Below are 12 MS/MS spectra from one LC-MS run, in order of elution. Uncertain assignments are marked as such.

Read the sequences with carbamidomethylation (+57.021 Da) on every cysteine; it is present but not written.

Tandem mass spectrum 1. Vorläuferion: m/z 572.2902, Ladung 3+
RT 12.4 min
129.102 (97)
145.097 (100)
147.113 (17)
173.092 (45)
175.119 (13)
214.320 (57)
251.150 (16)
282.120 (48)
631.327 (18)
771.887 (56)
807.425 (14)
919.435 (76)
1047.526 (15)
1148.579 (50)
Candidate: TASGHLTKPMRDESGK, high, 90%
Fragment ions:
| m/z | ion |
|---|---|
| 129.102 | y1-H2O |
| 145.097 | a2 |
| 147.113 | y1 |
| 173.092 | b2 |
| 251.150 | HL internal |
| 282.120 | SGH internal |
| 631.327 | y11++ |
| 771.887 | y14++ |
| 919.435 | y8 |
| 1047.526 | y9 |
| 1148.579 | y10 |

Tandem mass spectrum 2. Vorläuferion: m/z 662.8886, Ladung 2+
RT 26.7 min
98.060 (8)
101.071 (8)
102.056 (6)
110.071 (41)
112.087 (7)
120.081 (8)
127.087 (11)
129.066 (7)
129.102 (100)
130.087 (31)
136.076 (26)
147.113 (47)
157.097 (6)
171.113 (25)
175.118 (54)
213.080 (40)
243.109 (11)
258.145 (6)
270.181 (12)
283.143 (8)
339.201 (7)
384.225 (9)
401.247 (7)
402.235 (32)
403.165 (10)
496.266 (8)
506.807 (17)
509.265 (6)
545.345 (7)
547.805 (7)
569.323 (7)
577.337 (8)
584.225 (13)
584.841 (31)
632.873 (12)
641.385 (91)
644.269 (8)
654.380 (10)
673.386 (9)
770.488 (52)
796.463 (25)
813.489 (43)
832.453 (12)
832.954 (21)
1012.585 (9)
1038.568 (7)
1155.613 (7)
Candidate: none found

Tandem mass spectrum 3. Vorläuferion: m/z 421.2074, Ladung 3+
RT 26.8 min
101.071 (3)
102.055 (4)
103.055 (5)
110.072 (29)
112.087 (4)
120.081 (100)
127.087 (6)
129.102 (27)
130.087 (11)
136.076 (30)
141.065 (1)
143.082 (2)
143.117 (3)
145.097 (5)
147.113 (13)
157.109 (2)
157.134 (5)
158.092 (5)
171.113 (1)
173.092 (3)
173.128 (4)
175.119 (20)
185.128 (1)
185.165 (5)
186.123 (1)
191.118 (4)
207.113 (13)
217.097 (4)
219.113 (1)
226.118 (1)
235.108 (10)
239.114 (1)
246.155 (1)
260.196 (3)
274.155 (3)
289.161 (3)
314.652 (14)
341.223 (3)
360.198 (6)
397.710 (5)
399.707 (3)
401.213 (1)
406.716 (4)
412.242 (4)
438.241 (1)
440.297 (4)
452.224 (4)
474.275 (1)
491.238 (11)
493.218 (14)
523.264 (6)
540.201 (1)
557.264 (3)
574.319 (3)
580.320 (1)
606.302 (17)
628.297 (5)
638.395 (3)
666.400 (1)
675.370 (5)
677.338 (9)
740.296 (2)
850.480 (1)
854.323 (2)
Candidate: unassigned

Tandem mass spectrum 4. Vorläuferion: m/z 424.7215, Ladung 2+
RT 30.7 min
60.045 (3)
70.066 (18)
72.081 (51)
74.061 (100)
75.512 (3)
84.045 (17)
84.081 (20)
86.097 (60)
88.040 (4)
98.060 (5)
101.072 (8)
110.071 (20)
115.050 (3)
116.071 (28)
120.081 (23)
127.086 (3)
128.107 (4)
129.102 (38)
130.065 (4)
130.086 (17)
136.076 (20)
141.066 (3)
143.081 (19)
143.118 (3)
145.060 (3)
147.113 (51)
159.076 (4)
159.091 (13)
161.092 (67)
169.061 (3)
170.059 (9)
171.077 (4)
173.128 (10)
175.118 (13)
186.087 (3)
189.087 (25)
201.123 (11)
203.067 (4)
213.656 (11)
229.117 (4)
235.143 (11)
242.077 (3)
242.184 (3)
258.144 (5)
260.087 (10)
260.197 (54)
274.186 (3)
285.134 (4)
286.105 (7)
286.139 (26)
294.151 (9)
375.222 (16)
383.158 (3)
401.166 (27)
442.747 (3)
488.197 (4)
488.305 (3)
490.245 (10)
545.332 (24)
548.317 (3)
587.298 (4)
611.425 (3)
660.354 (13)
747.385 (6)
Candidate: TSDGIDIK, very high, 99%
Fragment ions:
| m/z | ion |
|---|---|
| 60.045 | imm S |
| 74.061 | a1 |
| 84.081 | imm K-NH3 |
| 86.097 | imm L/I |
| 88.040 | imm D |
| 129.102 | y1-H2O |
| 130.086 | y1-NH3 |
| 147.113 | y1 |
| 161.092 | a2 |
| 171.077 | b2-H2O |
| 189.087 | b2 |
| 201.123 | ID-CO internal |
| 203.067 | SD internal |
| 229.117 | ID internal |
| 242.077 | SDG-H2O internal |
| 242.184 | y2-H2O |
| 260.087 | SDG internal |
| 260.197 | y2 |
| 286.105 | b3-H2O |
| 286.139 | DGI internal |
| 375.222 | y3 |
| 401.166 | DGID internal |
| 488.305 | y4 |
| 545.332 | y5 |
| 660.354 | y6 |
| 747.385 | y7 |

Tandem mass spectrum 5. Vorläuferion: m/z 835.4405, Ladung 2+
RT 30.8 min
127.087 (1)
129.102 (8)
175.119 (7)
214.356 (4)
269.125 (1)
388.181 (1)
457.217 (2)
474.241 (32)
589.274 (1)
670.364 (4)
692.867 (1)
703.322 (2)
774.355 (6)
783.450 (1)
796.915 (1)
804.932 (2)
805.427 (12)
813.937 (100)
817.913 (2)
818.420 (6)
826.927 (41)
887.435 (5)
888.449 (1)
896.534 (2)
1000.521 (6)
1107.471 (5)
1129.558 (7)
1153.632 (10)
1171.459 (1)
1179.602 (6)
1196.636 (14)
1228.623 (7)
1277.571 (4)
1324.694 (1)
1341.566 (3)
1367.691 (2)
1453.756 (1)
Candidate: no peptide assigned

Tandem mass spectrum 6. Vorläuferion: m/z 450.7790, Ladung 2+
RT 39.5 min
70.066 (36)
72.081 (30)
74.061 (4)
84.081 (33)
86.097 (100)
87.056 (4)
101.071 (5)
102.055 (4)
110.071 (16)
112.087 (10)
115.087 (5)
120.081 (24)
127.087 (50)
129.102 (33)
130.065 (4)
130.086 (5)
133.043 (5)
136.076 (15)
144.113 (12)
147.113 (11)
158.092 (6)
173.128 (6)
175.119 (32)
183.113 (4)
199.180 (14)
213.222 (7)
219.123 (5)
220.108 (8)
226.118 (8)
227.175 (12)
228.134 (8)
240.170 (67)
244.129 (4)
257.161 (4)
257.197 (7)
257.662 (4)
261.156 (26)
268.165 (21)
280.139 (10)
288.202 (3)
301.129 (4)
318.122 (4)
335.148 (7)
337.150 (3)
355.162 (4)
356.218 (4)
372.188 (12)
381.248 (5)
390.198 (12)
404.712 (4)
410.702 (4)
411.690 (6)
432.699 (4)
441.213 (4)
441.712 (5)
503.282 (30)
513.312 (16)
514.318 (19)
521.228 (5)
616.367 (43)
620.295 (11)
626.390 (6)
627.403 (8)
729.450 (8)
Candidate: KVGLELGGK, low, 40%
Fragment ions:
| m/z | ion |
|---|---|
| 72.081 | imm V |
| 84.081 | imm K-NH3 |
| 86.097 | imm L/I |
| 102.055 | imm E |
| 129.102 | y1-H2O |
| 130.086 | y1-NH3 |
| 147.113 | y1 |
| 228.134 | LGG internal |
| 244.129 | y3-NH3 |
| 257.197 | a3 |
| 261.156 | y3 |
| 268.165 | b3-NH3 |
| 356.218 | LEL internal |
| 381.248 | b4-NH3 |
| 503.282 | y5 |
| 616.367 | y6 |

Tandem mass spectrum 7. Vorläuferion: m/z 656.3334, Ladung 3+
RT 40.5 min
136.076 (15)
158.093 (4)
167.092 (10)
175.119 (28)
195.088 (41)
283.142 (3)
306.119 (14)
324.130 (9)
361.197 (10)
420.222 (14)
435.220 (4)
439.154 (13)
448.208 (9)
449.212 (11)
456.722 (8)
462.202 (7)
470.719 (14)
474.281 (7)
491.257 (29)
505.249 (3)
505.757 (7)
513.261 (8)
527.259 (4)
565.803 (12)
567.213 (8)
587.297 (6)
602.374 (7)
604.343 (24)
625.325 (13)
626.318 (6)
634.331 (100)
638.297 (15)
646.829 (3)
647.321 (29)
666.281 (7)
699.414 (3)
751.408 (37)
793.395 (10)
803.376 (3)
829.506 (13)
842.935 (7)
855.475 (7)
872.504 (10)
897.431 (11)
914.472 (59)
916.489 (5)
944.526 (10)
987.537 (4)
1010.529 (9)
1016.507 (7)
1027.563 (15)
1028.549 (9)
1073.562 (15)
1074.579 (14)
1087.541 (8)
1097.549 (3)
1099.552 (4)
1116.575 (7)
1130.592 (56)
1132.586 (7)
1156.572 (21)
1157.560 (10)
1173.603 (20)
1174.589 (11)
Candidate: not identified

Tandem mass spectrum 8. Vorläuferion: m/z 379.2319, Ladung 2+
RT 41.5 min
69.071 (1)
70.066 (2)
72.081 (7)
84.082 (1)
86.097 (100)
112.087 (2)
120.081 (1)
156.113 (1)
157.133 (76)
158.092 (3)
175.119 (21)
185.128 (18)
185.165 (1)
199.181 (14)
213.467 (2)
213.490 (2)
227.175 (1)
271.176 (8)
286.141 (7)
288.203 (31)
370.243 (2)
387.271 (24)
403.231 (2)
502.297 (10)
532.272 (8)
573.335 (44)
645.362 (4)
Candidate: AIADVIR, high, 90%
Fragment ions:
| m/z | ion |
|---|---|
| 72.081 | imm V |
| 86.097 | imm L/I |
| 112.087 | imm R-NH3 |
| 157.133 | a2 |
| 158.092 | y1-NH3 |
| 175.119 | y1 |
| 185.128 | b2 |
| 271.176 | y2-NH3 |
| 286.141 | ADV internal |
| 288.203 | y2 |
| 370.243 | y3-NH3 |
| 387.271 | y3 |
| 502.297 | y4 |
| 573.335 | y5 |

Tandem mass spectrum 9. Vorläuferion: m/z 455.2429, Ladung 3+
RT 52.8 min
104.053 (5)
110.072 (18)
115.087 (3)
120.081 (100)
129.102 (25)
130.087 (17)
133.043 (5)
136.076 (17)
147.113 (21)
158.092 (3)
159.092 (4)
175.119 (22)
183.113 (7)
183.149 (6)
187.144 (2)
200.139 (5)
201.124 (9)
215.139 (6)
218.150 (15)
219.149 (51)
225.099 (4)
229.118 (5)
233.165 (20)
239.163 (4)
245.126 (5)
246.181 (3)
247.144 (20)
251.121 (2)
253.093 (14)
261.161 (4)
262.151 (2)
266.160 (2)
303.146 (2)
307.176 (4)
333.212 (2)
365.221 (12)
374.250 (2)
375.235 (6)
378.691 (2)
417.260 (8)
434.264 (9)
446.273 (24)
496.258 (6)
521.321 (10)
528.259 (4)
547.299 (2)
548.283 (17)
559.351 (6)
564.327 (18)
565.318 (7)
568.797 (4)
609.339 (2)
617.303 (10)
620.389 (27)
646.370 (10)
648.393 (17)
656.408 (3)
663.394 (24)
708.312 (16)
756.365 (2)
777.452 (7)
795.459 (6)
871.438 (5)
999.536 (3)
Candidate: YRLDCPLALSR, very high, 99%
Fragment ions:
| m/z | ion |
|---|---|
| 133.043 | imm C(cam) |
| 136.076 | imm Y |
| 158.092 | y1-NH3 |
| 175.119 | y1 |
| 245.126 | y2-NH3 |
| 262.151 | y2 |
| 303.146 | b2-NH3 |
| 375.235 | y3 |
| 446.273 | y4 |
| 548.283 | b4 |
| 559.351 | y5 |
| 656.408 | y6 |
| 708.312 | b5 |

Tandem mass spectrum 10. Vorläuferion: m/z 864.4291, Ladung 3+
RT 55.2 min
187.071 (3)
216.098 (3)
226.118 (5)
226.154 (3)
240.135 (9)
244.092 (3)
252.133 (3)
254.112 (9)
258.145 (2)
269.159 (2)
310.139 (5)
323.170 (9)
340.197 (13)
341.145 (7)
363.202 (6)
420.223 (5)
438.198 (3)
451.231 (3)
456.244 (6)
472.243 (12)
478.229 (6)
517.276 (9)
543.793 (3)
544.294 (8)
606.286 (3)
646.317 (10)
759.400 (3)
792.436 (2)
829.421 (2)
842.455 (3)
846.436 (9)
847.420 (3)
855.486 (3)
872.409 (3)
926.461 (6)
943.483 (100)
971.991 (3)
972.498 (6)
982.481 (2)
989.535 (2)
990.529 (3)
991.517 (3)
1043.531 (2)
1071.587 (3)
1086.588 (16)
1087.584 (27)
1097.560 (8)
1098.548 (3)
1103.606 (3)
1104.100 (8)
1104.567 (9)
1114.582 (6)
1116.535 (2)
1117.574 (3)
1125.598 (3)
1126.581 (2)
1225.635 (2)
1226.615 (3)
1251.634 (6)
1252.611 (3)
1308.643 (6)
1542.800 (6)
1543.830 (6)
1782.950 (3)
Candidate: no reliable match

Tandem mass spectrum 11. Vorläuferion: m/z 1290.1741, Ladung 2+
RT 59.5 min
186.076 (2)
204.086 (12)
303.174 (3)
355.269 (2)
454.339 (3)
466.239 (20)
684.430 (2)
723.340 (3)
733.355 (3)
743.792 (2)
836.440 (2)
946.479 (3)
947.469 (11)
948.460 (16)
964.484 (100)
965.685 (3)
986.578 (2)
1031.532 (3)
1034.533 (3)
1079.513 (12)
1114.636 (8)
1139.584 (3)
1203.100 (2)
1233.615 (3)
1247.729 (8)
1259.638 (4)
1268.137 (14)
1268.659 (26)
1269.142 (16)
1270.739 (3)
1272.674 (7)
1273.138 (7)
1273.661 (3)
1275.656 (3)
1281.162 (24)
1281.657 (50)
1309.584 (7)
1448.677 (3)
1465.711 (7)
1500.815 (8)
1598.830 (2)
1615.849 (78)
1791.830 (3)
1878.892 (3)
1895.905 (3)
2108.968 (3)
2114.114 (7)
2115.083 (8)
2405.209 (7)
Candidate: no peptide assigned

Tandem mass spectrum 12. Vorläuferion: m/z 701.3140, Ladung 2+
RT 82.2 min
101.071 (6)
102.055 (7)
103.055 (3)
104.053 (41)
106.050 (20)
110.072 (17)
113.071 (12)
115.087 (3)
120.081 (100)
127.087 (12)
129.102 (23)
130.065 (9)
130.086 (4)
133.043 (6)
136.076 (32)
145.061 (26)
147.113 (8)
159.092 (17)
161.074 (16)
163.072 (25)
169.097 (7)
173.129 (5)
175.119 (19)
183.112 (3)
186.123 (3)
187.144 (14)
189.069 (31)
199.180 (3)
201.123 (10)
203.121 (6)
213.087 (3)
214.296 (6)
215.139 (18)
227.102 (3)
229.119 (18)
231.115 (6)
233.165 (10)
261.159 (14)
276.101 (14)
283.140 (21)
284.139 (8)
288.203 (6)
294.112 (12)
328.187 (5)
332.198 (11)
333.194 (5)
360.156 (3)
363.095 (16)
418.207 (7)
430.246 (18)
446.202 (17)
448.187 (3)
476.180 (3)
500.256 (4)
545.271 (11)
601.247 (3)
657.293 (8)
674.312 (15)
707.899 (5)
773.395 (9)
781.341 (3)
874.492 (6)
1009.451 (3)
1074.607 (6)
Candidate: GMFPANYVEVMGS, moderate, 75%
Fragment ions:
| m/z | ion |
|---|---|
| 102.055 | imm E |
| 104.053 | imm M |
| 106.050 | y1 |
| 120.081 | imm F |
| 136.076 | imm Y |
| 145.061 | y2-H2O |
| 161.074 | a2 |
| 163.072 | y2 |
| 169.097 | PA internal |
| 189.069 | b2 |
| 201.123 | VE-CO internal |
| 203.121 | VM-CO internal |
| 229.119 | VE internal |
| 231.115 | VM internal |
| 276.101 | y3-H2O |
| 283.140 | PAN internal |
| 294.112 | y3 |
| 328.187 | VEV internal |
| 446.202 | PANY internal |
| 545.271 | PANYV internal |
| 601.247 | b6-NH3 |
| 674.312 | PANYVE internal |
| 781.341 | b7 |
| 1009.451 | b9 |

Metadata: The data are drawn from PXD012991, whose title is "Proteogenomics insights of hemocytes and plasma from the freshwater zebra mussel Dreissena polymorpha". The sample was sourced from Dreissena polymorpha. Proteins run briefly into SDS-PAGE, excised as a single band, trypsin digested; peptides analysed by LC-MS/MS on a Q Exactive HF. Digest: trypsin.